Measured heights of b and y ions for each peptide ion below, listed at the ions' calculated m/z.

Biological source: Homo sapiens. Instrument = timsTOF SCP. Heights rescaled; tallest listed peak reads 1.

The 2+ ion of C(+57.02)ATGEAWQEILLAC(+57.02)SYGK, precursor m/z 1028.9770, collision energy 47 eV
{367.198, 0.420} <y3>
{614.260, 0.764} <y5>
{685.297, 1.000} <y6>
{798.381, 0.561} <y7>
{1259.573, 0.567} <b11>
{1443.694, 0.331} <b13>

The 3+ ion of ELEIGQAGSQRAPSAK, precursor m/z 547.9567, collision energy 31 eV
{243.134, 0.322} <b2>
{451.246, 0.431} <y9(2+)>
{486.765, 0.298} <y10(2+)>
{579.305, 1.000} <y12(2+)>
{629.373, 0.376} <y6>
{635.847, 0.400} <y13(2+)>
{757.432, 0.239} <y7>
{885.431, 0.510} <b9>
{972.522, 0.341} <y10>
{1157.602, 0.122} <y12>

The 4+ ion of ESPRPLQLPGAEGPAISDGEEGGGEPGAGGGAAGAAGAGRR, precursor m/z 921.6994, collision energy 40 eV
{404.719, 0.047} <b7(2+)>
{461.261, 0.617} <b8(2+)>
{470.236, 0.275} <b4>
{486.260, 0.539} <y12(2+)>
{514.771, 0.549} <y13(2+)>
{573.817, 1.000} <b11(2+)>
{627.327, 0.554} <y16(2+)>
{638.338, 0.591} <b12(2+)>
{666.849, 0.565} <b13(2+)>
{680.373, 0.342} <b6>
{715.375, 0.477} <b14(2+)>
{748.869, 0.352} <y19(2+)>
{750.894, 0.689} <b15(2+)>
{777.380, 0.611} <y20(2+)>
{807.436, 0.715} <b16(2+)>
{808.431, 0.342} <b7>
{841.901, 0.554} <y21(2+)>
{850.952, 0.502} <b17(2+)>
{906.423, 0.788} <y22(2+)>
{908.465, 0.466} <b18(2+)>
{921.515, 0.855} <b8>
{934.933, 0.606} <y23(2+)>
{936.976, 0.321} <b19(2+)>
{992.447, 0.549} <y24(2+)>
{1035.963, 0.368} <y25(2+)>
{1092.505, 0.513} <y26(2+)>
{1123.040, 0.389} <b23(2+)>
{1146.627, 0.456} <b11>
{1176.550, 0.383} <y28(2+)>
{1205.061, 0.435} <y29(2+)>
{1269.582, 0.508} <y30(2+)>
{1275.669, 0.415} <b12>

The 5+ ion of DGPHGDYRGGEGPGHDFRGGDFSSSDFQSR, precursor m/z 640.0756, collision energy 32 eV
{390.210, 0.472} <y3>
{407.167, 0.472} <b4>
{449.694, 1.000} <b8(2+)>
{464.189, 0.861} <b5>
{537.278, 0.535} <y4>
{579.216, 0.674} <b6>
{648.274, 0.403} <b13(2+)>
{652.305, 0.569} <y5>
{739.337, 0.514} <y6>
{745.314, 0.806} <b15(2+)>
{826.369, 0.389} <y7>

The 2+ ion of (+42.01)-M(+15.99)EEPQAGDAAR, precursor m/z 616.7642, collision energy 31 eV
{246.156, 0.609} <y2>
{317.193, 1.000} <y3>
{319.096, 0.978} <b2>
{432.220, 0.556} <y4>
{448.138, 0.714} <b3>
{489.242, 0.684} <y5>
{560.279, 0.902} <y6>
{673.250, 0.857} <b5>
{688.337, 0.519} <y7>
{744.287, 0.602} <b6>
{785.390, 0.962} <y8>
{914.433, 0.165} <y9>
{1043.475, 0.489} <y10>

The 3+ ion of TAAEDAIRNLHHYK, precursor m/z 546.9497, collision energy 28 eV
{310.176, 0.828} <y2>
{447.235, 0.681} <y3>
{576.325, 0.535} <y9(2+)>
{584.294, 0.422} <y4>
{633.839, 1.000} <y10(2+)>
{665.337, 0.871} <b12(2+)>
{698.360, 0.509} <y11(2+)>
{733.879, 0.896} <y12(2+)>
{811.421, 0.078} <y6>

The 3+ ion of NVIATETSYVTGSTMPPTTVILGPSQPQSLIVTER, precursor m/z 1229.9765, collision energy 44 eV
{405.209, 1.000} <y3>
{499.287, 0.576} <b5>
{504.278, 0.950} <y4>
{706.381, 0.808} <y13(2+)>
{729.378, 0.606} <b7>
{762.923, 0.919} <y14(2+)>
{1067.099, 0.737} <y20(2+)>
{1179.589, 0.525} <b11>